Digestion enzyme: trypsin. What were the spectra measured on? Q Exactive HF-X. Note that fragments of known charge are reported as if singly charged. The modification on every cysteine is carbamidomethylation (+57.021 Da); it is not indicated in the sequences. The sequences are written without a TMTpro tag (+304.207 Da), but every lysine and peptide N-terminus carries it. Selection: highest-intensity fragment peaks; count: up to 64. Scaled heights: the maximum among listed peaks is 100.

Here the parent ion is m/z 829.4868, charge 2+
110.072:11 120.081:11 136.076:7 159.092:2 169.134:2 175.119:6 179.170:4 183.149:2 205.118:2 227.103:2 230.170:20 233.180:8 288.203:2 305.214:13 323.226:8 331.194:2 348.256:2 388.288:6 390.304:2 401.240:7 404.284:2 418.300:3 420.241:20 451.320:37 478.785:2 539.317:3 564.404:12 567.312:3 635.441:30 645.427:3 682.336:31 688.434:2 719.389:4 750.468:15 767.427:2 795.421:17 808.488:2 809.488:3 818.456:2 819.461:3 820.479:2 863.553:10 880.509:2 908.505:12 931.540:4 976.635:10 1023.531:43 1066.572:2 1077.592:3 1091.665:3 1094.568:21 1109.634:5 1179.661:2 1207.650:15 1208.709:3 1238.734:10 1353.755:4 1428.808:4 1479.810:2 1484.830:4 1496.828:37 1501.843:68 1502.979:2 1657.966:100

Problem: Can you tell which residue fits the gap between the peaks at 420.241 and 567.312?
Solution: The gap equals 147.071 and corresponds to phenylalanine (F), which has a residue mass of 147.068.

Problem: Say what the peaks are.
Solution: 451.320 y1 +K, 564.404 y2 +L, 635.441 y3 +A, 750.468 y4 +D, 863.553 y5 +L, 976.635 y6 +L, 1091.665 y7 +D, 1238.734 y8 +F, 420.241 b1 +D, 567.312 b2 +F, 682.336 b3 +D, 795.421 b4 +L, 908.505 b5 +L, 1023.531 b6 +D, 1094.568 b7 +A, 1207.650 b8 +L, 539.317 a2, 767.427 a4, 880.509 a5, 1066.572 a7, 1179.661 a8, 820.479 p-H2O²⁺, 1657.966 p, 120.081 Imm-F, 305.214 intact tag

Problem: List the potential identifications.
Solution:
#1 DFDLLDALK [99%]

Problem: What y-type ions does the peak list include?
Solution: y1, y2, y3, y4, y5, y6, y7 and y8.

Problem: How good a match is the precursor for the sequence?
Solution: The computed m/z is 829.4865; the error is therefore +0.4 ppm.

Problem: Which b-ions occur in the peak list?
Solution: b1, b2, b3, b4, b5, b6, b7 and b8.